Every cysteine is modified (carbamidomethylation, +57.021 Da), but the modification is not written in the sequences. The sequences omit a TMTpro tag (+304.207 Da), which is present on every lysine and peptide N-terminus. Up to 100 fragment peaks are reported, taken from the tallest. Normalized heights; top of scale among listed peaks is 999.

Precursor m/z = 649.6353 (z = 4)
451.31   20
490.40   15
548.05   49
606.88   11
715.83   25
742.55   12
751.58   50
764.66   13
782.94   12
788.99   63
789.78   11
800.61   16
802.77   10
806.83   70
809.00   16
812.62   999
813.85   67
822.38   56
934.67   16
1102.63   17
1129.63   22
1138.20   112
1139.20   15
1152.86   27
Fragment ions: y1 +K (451.31) | y7^2 (751.58) | b4^2 (548.05) | b10^3 (715.83)
Putative peptide: KLEDECSELKK - high, 90%
Modified residues: only the fixed ones; Monoisotopic mass: 2594.5096 Da; Precursor error: +1.0 ppm; Explained intensity: 8%; Backbone bonds with an ion: 2 of 10; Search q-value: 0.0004; Order not shown by the fragments: K1-D4, E5-K10

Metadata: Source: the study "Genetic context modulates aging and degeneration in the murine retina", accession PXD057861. Sample organism: Mus musculus. The sample: material: retina; mixed conditions: nine mouse strains at 4, 12 and 18 months, both sexes, plus pooled carrier channel. Proteolysis was carried out with trypsin. Instrument: Orbitrap Eclipse; fragmentation: CID. Fragments were measured at unit resolution, so match them within 0.5 m/z.